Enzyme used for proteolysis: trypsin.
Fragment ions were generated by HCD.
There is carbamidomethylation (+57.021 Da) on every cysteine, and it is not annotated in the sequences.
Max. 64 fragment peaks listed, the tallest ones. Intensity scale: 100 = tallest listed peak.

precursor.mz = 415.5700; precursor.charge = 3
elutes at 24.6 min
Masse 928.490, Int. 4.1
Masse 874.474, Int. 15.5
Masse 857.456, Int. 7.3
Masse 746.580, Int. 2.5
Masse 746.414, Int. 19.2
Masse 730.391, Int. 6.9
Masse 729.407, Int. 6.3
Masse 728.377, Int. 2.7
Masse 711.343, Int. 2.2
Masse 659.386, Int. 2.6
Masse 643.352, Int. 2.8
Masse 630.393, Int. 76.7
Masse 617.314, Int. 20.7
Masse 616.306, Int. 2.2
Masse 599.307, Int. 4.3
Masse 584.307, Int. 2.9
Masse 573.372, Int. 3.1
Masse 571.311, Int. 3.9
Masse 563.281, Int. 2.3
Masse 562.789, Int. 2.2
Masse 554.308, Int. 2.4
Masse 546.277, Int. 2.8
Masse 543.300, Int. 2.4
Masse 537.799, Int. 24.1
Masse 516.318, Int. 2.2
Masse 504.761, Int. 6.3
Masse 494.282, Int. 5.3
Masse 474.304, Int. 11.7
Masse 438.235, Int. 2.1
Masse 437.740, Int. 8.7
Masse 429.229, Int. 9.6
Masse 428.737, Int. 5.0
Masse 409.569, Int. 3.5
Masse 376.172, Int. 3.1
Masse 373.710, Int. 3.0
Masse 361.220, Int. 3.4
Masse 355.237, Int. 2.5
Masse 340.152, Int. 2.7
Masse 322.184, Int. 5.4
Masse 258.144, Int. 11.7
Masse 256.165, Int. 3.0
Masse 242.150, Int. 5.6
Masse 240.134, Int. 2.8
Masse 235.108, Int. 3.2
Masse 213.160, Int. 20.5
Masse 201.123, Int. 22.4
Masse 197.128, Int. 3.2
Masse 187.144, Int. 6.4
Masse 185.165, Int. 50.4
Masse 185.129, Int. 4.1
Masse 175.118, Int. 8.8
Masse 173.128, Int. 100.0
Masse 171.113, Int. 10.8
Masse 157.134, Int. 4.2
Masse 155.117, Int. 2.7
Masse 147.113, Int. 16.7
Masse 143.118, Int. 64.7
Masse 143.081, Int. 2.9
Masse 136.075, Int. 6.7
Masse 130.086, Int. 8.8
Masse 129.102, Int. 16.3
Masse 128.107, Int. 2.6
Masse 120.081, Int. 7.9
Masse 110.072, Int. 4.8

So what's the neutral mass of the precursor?
Mass (neutral) 1243.688 Da, computed as (m/z − 1.00728) × 3.

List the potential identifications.
GLSLQSNRIEK, very high, 99%

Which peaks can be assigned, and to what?
y1-18 129.102
y1-17 130.086
a2 143.118
y1 147.113
b2 171.113
b3-18 240.134
b3 258.144
y6^2+ 373.710
precursor-18^3+ 409.569
b8^2+ 428.737
y7-17^2+ 429.229
y7^2+ 437.740
y8^2+ 494.282
y9^2+ 537.799
y5 659.386
y6 746.414
y7 874.474